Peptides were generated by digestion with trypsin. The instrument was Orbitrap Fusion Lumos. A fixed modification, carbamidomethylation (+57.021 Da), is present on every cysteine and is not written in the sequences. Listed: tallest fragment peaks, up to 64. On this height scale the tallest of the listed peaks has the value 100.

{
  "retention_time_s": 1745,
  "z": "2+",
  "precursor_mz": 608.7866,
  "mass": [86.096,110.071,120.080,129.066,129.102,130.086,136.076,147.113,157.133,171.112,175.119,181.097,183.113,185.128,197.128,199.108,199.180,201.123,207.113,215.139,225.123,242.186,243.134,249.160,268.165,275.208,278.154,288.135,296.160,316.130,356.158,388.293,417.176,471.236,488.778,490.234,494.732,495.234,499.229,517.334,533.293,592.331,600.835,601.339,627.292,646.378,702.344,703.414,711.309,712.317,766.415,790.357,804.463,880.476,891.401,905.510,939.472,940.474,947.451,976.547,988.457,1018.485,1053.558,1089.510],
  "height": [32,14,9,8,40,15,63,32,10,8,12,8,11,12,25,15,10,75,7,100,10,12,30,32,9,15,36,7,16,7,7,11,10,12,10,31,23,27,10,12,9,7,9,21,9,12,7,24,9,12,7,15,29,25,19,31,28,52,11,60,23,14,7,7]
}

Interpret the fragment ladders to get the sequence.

Taking the precursor at m/z 608.7866 with its charge of 2+, we get a neutral mass of 1215.559 Da.

In the y series, reading runs from the C-terminus and begins at water plus a proton (19.018):
y1 147.113: +128.095 = K
y2 278.154: +131.041 = M
y4 490.234: +212.080 = tentatively D + P, order unknown
y5 627.292: +137.058 = H
y6 790.357: +163.065 = Y
y7 891.401: +101.044 = T
y8 988.457: +97.056 = P
What is left from the last y ion to MH+: 228.11 = tentatively D + L/I, or E + V, or M + P, order unknown

Partial sequence: {228.11}PTYH{212.080}MK.

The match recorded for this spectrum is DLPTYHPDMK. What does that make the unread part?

228.11 = DL (calculated 228.111)
212.080 = PD (calculated 212.080)
Total: 1215.559 Da calculated, 1215.559 Da from the precursor.

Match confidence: firm
Fragment annotation: a2 (201.12); Imm-Y (136.08); y1-H2O (129.10); y2 (278.15); y1 (147.11); Imm-L/I (86.10); y4 (490.23); y8²⁺ isotope (495.23); y8²⁺ (494.73); y8 (988.46); y7 (891.40); y1-NH3 (130.09); y6 (790.36); Imm-H (110.07); int(PTYH) (499.23); int(PTYHPD) (711.31); y5 (627.29)